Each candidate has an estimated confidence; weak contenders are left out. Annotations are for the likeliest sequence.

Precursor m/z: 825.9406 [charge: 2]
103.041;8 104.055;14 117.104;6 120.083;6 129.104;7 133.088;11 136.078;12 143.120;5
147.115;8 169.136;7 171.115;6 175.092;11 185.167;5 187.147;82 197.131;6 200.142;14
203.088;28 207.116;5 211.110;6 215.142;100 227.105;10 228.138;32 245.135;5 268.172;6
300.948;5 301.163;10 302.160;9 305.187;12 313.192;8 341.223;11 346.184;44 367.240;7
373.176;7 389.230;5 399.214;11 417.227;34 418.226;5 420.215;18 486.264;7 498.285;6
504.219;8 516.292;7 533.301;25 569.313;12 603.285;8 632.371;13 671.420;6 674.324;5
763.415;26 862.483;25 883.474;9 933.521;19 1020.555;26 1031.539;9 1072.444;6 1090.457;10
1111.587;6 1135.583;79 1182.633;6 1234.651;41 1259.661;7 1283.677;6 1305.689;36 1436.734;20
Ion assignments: 147.115 y1, 305.187 y3, 420.215 y4, 533.301 y5, 632.371 y6, 763.415 y7, 862.483 y8, 933.521 y9, 1020.555 y10, 1135.583 y11, 1234.651 y12, 1305.689 y13, 1436.734 y14, 215.142 b2, 346.184 b3, 417.227 b4, 516.292 b5, 129.104 y1-H2O, 200.142 y2-H2O, 197.131 b2-H2O, 399.214 b4-H2O, 498.285 b5-H2O, 187.147 a2, 389.230 a4, 143.120 int AV-CO, 171.115 int AV, 175.092 int MA-CO, 203.088 int MA, 245.135 int LM, 302.160 int MAV, 373.176 int AVDS, 104.055 imm(M)
Interpretation: TLMAVDSAVMVIDSAK
ID confidence: almost certain
Modifications: none
Elemental formula: C70H123N17O24S2
Precursor mass error: +18.1 ppm
Intensity explained: 74%
Cleavages seen: 13 of 15
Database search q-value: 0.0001
Order not fixed by the main ion series: T1-L2, S14-A15

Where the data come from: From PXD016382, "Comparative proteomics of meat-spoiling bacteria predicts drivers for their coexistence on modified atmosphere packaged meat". Sample conditions: material: bacterial cells; medium: meat simulation medium; time: exponential growth phase. Proteolytic enzyme: trypsin. The measurements used Q Exactive HF-X as the mass spectrometer and HCD for fragmentation.